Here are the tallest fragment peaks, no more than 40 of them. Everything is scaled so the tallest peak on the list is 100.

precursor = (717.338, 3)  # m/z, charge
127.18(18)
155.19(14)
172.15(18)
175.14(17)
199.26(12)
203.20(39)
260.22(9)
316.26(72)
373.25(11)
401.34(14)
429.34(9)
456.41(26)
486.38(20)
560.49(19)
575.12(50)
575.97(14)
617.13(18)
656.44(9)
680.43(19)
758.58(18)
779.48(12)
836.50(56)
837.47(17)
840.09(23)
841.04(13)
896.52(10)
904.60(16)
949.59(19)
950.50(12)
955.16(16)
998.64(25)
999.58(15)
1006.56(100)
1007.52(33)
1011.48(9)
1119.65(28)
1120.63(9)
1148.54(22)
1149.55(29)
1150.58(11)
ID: GPSTEYGFYHDFFLGKER
Match confidence: confident, 99%
Mods: none
Molecular formula: C101H136N24O29
Matched intensity: 31%
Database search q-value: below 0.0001
Source protein: Threonine--tRNA ligase, mitochondrial (TARS2, Q9BW92)
Location: 154-171
Protein's organism: Homo sapiens
Precursor neutral mass: 2148.992 Da
Order taken from the database: G1-P2, G7-F8, F12-E17
Peak annotations:
127.18,a(2)
155.19,b(2)
175.14,y(1)
560.49,y(13)^3
575.12,y(9)^2
617.13,b(6)-H2O
656.44,y(10)^2
758.58,y(12)^2
840.09,y(13)^2
896.52,y(7)
904.60,y(14)^2
955.16,y(15)^2
998.64,y(16)^2
1011.48,y(8)
1148.54,y(9)

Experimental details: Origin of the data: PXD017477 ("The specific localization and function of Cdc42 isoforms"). Organism: Homo sapiens. The study asks whether the two splice isoforms of CDC42, the ubiquitous (CDC42u) and the brain isoform (CDC42b), bind different partners. GFP-tagged constitutively active forms of each isoform, and a GFP-only control, were expressed in HEK cells and pulled down with GFP-Trap beads. Co-precipitated proteins were identified by LC-MS/MS with 4 replicates per condition. The sample: strain: HEK; material: cell lysate; extract: GFP-Trap immunoprecipitation, on-bead trypsin/LysC digest; time: 2 days after transfection. The protease here was trypsin. The fragmentation method was HCD, and the measurements were made on Orbitrap Fusion. Fragment m/z values are accurate only to about 0.5.